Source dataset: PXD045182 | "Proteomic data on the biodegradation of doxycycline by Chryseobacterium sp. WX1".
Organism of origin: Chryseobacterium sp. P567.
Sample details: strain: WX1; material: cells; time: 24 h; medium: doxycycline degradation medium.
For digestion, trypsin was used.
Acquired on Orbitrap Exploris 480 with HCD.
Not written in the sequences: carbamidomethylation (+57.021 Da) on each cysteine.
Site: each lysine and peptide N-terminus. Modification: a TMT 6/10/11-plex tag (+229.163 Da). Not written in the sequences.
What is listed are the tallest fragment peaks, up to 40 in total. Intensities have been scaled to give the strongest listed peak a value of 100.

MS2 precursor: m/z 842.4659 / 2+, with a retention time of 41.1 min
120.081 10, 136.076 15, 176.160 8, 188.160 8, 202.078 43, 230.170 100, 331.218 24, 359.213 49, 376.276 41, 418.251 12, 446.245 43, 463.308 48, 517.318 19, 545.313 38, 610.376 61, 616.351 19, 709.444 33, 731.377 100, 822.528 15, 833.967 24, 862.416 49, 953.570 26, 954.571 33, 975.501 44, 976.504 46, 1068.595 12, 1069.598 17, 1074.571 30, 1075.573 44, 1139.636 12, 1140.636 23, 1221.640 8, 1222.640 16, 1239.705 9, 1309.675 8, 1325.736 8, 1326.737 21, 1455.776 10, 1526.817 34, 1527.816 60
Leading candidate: ESVADMLVFSK - 0.90
Modifications: only the fixed ones; Explained intensity: 71%; Backbone bonds with an ion: 10 of 10; Neutral mass: 1682.917 Da
Matched peaks:
m/z 120.081: Imm-F
m/z 230.170: tag ion
m/z 331.218: a1
m/z 359.213: b1
m/z 376.276: y1
m/z 418.251: a2
m/z 446.245: b2
m/z 463.308: y2
m/z 517.318: a3
m/z 545.313: b3
m/z 610.376: y3
m/z 616.351: b4
m/z 709.444: y4
m/z 731.377: b5
m/z 822.528: y5
m/z 833.967: prec-NH3 2+
m/z 862.416: b6
m/z 953.570: y6
m/z 975.501: b7
m/z 976.504: b7 13C
m/z 1068.595: y7
m/z 1074.571: b8
m/z 1139.636: y8
m/z 1221.640: b9
m/z 1325.736: y10